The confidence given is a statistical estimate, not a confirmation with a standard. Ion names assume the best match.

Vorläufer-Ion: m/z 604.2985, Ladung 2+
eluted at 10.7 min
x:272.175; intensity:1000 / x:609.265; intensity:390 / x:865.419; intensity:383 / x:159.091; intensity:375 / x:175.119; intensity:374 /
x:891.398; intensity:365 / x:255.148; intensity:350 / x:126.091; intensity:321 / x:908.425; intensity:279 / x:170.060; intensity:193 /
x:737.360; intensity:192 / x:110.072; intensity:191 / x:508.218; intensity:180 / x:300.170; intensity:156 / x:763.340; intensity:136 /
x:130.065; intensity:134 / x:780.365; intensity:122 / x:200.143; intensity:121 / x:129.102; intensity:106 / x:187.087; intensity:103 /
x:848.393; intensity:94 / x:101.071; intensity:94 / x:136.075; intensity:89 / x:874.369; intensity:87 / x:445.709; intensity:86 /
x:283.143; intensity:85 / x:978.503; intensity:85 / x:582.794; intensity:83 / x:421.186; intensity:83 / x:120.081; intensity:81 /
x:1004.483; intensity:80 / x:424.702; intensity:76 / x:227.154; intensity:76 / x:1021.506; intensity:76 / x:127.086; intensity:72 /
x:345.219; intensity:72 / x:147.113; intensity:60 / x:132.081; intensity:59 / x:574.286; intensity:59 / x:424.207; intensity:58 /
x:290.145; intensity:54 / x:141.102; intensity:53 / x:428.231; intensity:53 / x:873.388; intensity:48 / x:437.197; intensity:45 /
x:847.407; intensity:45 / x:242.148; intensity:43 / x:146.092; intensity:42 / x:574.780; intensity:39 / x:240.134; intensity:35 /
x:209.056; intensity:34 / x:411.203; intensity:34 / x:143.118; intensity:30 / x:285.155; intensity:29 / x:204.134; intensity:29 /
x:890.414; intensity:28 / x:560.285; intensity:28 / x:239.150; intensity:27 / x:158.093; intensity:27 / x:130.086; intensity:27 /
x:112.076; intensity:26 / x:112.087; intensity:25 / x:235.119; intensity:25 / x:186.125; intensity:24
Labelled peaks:
175.119 y(1) +R
290.145 y(2) +D
421.186 y(3) +M
508.218 y(4) +S
609.265 y(5) +T
780.365 y(6) +K(carb)
908.425 y(7) +Q
1021.506 y(8) +I
300.170 b(2) +WI
428.231 b(3) +Q
158.093 y(1)-NH3
763.340 y(6)-NH3
890.414 y(7)-H2O
891.398 y(7)-NH3
445.709 y(7)-H2O(2+)
1004.483 y(8)-NH3
411.203 b(3)-NH3
272.175 a(2)
242.148 int(IQ)
101.071 imm(Q)
112.087 imm(R-NH3)
159.091 imm(W)
Candidate: WIQK(carb)TSMDR
How sure: 0.90
Modifications: carbamylation on K4
Monoisotopic mass: 1206.5815 Da
Precursor error: +0.7 ppm
Matched intensity: 52%
Bond coverage: 8 of 8
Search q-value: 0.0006
From protein: Transcriptional regulatory protein PdtaR (SCO2013, Q9S2J0)
Location: 187-195
Residues whose order the peaks leave open: none

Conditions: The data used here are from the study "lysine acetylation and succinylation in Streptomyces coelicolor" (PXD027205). Sample species: Streptomyces coelicolor. Conditions of this sample: strain: M145; material: mycelium cells; medium: TSB with 50 mM glucose; time: log phase, 2 days. Peptides were produced with trypsin as the protease. Which instrument and fragmentation? Q Exactive HF-X and HCD.